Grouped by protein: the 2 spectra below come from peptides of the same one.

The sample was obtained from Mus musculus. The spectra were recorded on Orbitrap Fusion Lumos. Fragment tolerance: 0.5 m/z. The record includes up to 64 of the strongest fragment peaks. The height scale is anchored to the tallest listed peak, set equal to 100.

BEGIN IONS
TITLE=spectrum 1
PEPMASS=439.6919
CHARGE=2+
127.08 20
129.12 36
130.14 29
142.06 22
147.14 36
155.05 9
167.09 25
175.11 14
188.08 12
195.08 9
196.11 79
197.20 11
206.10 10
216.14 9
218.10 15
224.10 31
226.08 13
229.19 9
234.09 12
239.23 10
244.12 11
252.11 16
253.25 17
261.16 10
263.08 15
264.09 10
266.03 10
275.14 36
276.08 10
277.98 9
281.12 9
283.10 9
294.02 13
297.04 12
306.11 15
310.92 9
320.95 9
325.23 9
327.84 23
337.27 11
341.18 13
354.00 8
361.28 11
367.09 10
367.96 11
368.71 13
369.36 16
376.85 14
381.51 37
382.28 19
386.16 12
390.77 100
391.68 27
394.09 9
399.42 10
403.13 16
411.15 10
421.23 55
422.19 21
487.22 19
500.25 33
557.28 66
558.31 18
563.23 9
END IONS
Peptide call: GS[Phospho]PGPQGAK
Confidence: 0.99
Assignments: {"390.77": "precursor-98(2+)", "557.28": "y6", "147.14": "y1", "275.14": "y3", "129.12": "y1-18", "500.25": "y5", "224.10": "b3-98", "127.08": "b2-98", "558.31": "y6 M+1", "403.13": "y4", "218.10": "y2", "294.02": "a3", "281.12": "b4-98", "563.23": "b7-98"}

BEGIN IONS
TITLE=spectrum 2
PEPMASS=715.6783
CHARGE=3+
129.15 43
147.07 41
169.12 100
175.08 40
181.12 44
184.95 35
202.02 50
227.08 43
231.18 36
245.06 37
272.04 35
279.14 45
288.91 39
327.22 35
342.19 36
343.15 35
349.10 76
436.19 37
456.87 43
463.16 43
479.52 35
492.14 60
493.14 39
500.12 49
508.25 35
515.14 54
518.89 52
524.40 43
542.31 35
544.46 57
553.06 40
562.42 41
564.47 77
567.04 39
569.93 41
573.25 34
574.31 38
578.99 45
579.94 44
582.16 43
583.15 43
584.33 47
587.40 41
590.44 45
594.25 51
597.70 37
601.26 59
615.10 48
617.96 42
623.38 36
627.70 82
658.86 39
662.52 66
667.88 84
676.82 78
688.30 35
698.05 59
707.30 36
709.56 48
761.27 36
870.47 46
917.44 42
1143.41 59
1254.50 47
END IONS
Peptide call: NSSPAVPAPT[Phospho]PEGVQAVNTTK
Confidence: 0.98
Assignments: {"349.10": "y3", "1143.41": "y11", "202.02": "b2", "463.16": "y4", "917.44": "y9", "147.07": "y1", "562.42": "y5", "288.91": "b3", "761.27": "y7"}

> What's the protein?
Treacle protein (Tcof1, O08784).

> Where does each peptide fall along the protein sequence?
NSSPAVPAPTPEGVQAVNTTK (851-871), GSPGPQGAK (1241-1249).

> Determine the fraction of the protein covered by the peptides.
2% of the sequence (30 out of 1320 residues).